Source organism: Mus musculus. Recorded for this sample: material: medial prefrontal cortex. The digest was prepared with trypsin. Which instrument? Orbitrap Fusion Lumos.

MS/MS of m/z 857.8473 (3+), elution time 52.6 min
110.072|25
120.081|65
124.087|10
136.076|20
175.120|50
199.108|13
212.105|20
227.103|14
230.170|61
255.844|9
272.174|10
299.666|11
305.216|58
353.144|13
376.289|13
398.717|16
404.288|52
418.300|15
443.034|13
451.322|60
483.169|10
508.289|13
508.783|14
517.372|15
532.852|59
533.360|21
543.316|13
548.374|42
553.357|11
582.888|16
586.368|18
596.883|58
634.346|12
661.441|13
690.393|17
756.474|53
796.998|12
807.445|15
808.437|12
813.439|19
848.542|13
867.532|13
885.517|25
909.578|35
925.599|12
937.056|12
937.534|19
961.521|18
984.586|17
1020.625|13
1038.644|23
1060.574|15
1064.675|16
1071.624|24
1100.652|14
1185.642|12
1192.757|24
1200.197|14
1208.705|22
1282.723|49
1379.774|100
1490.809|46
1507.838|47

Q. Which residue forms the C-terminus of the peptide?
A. It is arginine (R).

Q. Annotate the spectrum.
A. y1+ at 175.120, y5+ at 586.368, y7+ at 756.474, y8+ at 885.517, y9+ at 984.586, y10+ at 1071.624, y11+ at 1185.642, y12+ at 1282.723, y13+ at 1379.774, y13++ at 690.393, y14+ at 1507.838, b1+ at 404.288, b2+ at 517.372, b4+ at 1064.675, b4++ at 532.852, b5+ at 1192.757, b5++ at 596.883, y14-NH3+ at 1490.809, a1+ at 376.289, int PN at 212.105, cleaved tag at 305.216

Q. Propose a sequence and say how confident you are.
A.
  [TMTpro]-VLK[TMTpro]DQPPNSVEGLLNALR (confidence 0.99)

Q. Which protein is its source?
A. CYFIP-related Rac1 interactor B (Cyrib, Q921M7), residues 287 to 304.

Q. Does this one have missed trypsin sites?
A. Yes; the enzyme missed 1, after K3.